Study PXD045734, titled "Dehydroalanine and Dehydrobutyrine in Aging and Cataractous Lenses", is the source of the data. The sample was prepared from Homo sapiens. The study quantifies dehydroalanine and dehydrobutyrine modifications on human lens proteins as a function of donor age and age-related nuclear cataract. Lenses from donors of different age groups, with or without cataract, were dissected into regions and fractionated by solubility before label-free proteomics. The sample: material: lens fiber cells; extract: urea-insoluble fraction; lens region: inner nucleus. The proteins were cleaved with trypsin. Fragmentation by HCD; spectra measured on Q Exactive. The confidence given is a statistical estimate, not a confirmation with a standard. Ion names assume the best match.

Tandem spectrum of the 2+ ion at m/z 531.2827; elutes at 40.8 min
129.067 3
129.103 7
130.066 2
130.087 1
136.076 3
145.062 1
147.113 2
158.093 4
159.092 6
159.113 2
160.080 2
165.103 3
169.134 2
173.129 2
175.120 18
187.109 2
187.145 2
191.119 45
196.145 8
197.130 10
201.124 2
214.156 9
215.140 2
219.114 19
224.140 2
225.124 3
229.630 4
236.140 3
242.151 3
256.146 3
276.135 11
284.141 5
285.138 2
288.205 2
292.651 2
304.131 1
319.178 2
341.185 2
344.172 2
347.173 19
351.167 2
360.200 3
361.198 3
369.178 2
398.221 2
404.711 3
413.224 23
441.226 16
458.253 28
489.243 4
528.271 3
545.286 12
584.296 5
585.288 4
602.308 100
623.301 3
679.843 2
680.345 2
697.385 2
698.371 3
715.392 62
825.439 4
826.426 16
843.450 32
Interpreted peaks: 175.120 is y1, 361.198 is y2, 458.253 is y3, 545.286 is y4, 602.308 is y5, 715.392 is y6, 843.450 is y7, 219.114 is b2, 347.173 is b3, 158.093 is y1-17, 344.172 is y2-17, 441.226 is y3-17, 584.296 is y5-18, 292.651 is y5-18(2+), 697.385 is y6-18, 698.371 is y6-17, 825.439 is y7-18, 826.426 is y7-17, 413.224 is y7-18(2+), 191.119 is a2, 319.178 is a3, 145.062 is int(GS), 214.156 is int(QI-28), 242.151 is int(QI), 256.146 is int(PW-28), 276.135 is int(FQ), 284.141 is int(PW), 159.092 is W immonium
Suggested sequence: AFQIGSPWR [98%]
Modifications: none
Elemental formula: C50H72N14O12
Error: +5.1 ppm
Share of listed intensity explained: 81%
Backbone bonds with an ion: 7 of 8
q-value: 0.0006
Precursor neutral mass: 1060.551 Da